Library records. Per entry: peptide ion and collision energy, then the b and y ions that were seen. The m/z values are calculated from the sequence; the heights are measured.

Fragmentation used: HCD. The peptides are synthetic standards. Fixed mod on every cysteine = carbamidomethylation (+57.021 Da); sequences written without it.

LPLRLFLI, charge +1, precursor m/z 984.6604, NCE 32
871.576(100) y(7)
480.329(30) b(4)
853.566(26) b(7)
211.144(10) b(2)
740.482(9) b(6)
593.413(8) b(5)
661.440(4) y(5)

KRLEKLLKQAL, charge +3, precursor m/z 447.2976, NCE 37
132.102(100) y(1)
527.330(74) b(4)
655.425(67) b(5)
384.758(52) b(6)²⁺
505.348(43) b(8)²⁺
459.293(38) y(4)
441.300(36) b(7)²⁺
203.139(31) y(2)
328.216(29) b(5)²⁺
881.593(29) b(7)
572.377(24) y(5)
604.896(21) b(10)²⁺
768.509(21) b(6)
569.377(19) b(9)²⁺
285.203(17) b(2)
331.198(17) y(3)
398.287(7) b(3)
1009.688(7) b(8)
264.169(5) b(4)²⁺
685.461(5) y(6)

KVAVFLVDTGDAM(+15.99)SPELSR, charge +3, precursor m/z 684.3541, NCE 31
601.330(100) y(5)
688.362(96) y(6)
658.429(39) b(6)
757.497(31) b(7)
835.398(31) y(7)
301.169(28) y(5)²⁺
545.345(23) b(5)
872.524(20) b(8)
398.276(18) b(4)
1145.620(18) b(11)
262.151(17) y(2)
375.235(17) y(3)
504.278(13) y(4)
906.435(13) y(8)
1078.483(13) y(10)
175.119(10) y(1)
1021.462(10) y(9)
1216.657(10) b(12)
1294.558(8) y(12)
344.685(6) y(6)²⁺
573.314(6) b(11)²⁺
299.208(5) b(3)
1179.531(5) y(11)
228.171(4) b(2)
418.203(3) y(7)²⁺
453.721(3) y(8)²⁺
487.289(3) b(9)²⁺
590.269(3) y(11)²⁺
608.832(3) b(12)²⁺
973.572(3) b(9)
379.252(2) b(7)²⁺
1030.593(2) b(10)
895.456(1) b(17)²⁺
912.446(1) y(17)²⁺

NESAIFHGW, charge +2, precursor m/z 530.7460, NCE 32
399.178(100) y(3)
817.399(89) y(7)
546.246(76) y(4)
244.093(68) b(2)
730.367(42) y(6)
659.330(40) y(5)
262.119(16) y(2)
331.125(11) b(3)
799.373(10) b(7)
205.097(9) y(1)
330.169(7) y(5)²⁺
946.442(5) y(8)
402.162(3) b(4)
515.246(2) b(5)

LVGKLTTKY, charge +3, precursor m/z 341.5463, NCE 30
625.356(100) y(5)
182.081(93) y(1)
405.740(91) y(7)²⁺
310.176(85) y(2)
512.271(71) y(4)
810.472(53) y(7)
411.224(42) y(3)
455.274(42) y(8)²⁺
398.276(32) b(4)
377.229(29) y(6)²⁺
213.160(15) b(2)
313.181(12) y(5)²⁺
270.181(11) b(3)
753.451(11) y(6)

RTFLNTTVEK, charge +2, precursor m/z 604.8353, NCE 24
933.515(100) b(8)
1062.558(84) b(9)
276.155(59) y(2)
147.113(44) y(1)
834.447(34) b(7)
375.224(17) y(3)
1052.562(11) y(9)
518.309(6) b(4)
417.727(5) b(7)²⁺
733.399(5) b(6)
367.203(4) b(6)²⁺
531.783(4) b(9)²⁺
632.352(4) b(5)

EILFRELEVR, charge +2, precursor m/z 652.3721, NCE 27
274.187(100) y(2)
1030.557(85) b(8)
587.851(26) y(9)²⁺
175.119(16) y(1)
1129.625(13) b(9)
516.314(8) y(4)
243.134(7) b(2)
788.430(7) b(6)
645.357(6) y(5)
901.514(4) b(7)
356.218(3) b(3)
403.230(2) y(3)
531.309(2) y(8)²⁺
659.388(2) b(5)

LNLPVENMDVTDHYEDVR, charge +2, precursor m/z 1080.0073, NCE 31
228.134(100) b(2)
274.187(100) y(2)
909.902(68) y(15)²⁺
818.379(66) y(6)
1034.454(38) y(8)
1248.549(33) y(10)
1493.633(30) y(12)
1818.796(28) y(15)
1133.522(27) y(9)
1622.675(21) y(13)
1379.590(20) y(11)
175.119(19) y(1)
933.406(18) y(7)
966.444(18) y(16)²⁺
681.320(17) y(5)
811.841(15) y(13)²⁺
341.218(13) b(3)
389.214(10) y(3)
518.257(10) y(4)
1721.744(7) y(14)
747.320(6) y(12)²⁺
861.375(6) y(14)²⁺
911.466(4) b(8)
1885.827(4) b(16)
438.271(3) b(4)
567.265(3) y(9)²⁺
1478.694(3) b(13)
537.340(2) b(5)
666.382(2) b(6)
780.425(2) b(7)
1023.465(2) y(17)²⁺

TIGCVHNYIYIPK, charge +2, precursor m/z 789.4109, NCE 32
244.166(100) y(2)
1221.572(31) b(10)
1058.509(28) b(9)
945.425(22) b(8)
1334.656(17) b(11)
147.113(16) y(1)
782.361(10) b(7)
682.345(9) y(11)²⁺
215.139(8) b(2)
668.318(6) b(6)
1047.562(6) y(8)
1363.683(6) y(11)
357.250(5) y(3)
473.216(5) b(8)²⁺
910.503(4) y(7)
1306.661(4) y(10)
432.191(3) b(4)
520.313(3) y(4)
524.285(2) y(8)²⁺
611.290(2) b(10)²⁺
653.834(2) y(10)²⁺
738.887(2) y(12)²⁺
272.160(1) b(3)
573.819(1) y(9)²⁺
633.397(1) y(5)
1146.631(1) y(9)

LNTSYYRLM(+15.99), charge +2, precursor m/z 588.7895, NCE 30
949.445(100) y(7)
848.397(79) y(6)
228.134(77) b(2)
761.365(74) y(5)
598.302(68) y(4)
329.182(24) b(3)
1063.488(21) y(8)
435.238(18) y(3)
381.186(14) y(5)²⁺
166.053(11) y(1)
279.137(9) y(2)
898.442(5) b(7)

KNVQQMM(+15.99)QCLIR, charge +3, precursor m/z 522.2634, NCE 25
689.376(100) y(5)
561.318(68) y(4)
598.331(66) b(5)
836.412(45) y(6)
729.371(34) b(6)
401.287(31) y(3)
175.119(29) y(1)
484.230(26) y(7)²⁺
288.203(24) y(2)
299.669(23) b(5)²⁺
418.710(23) y(6)²⁺
438.707(20) b(7)²⁺
470.272(20) b(4)
342.214(18) b(3)
365.189(12) b(6)²⁺
548.259(10) y(8)²⁺
876.407(9) b(7)
345.192(8) y(5)²⁺
502.736(8) b(8)²⁺
582.752(8) b(9)²⁺
967.452(8) y(7)
612.288(7) y(9)²⁺
281.163(6) y(4)²⁺
235.640(4) b(4)²⁺
1004.465(4) b(8)
243.145(3) b(2)
639.294(3) b(10)²⁺
661.823(2) y(10)²⁺
695.836(1) b(11)²⁺
1095.511(1) y(8)

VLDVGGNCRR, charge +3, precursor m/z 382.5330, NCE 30
409.706(100) y(7)²⁺
467.220(84) y(8)²⁺
523.762(42) y(9)²⁺
360.172(17) y(6)²⁺
175.119(9) y(1)
213.160(6) b(2)
328.187(3) b(3)
719.337(3) y(6)
331.661(2) y(5)²⁺

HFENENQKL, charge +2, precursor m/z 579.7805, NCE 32
285.135(100) b(2)
657.263(60) b(5)
260.197(55) y(2)
771.306(46) b(6)
899.364(43) b(7)
528.220(28) b(4)
1021.495(26) y(8)
874.427(24) y(7)
414.177(18) b(3)
450.186(9) b(7)²⁺
502.298(9) y(4)
132.102(8) y(1)

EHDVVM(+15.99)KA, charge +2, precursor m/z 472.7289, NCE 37
267.109(100) b(2)
382.136(75) b(3)
218.150(74) y(2)
481.204(60) b(4)
580.273(47) b(5)
365.185(42) y(3)
408.208(27) y(7)²⁺
678.349(22) y(6)
464.254(19) y(4)
727.308(11) b(6)
428.205(8) b(7)²⁺
563.322(5) y(5)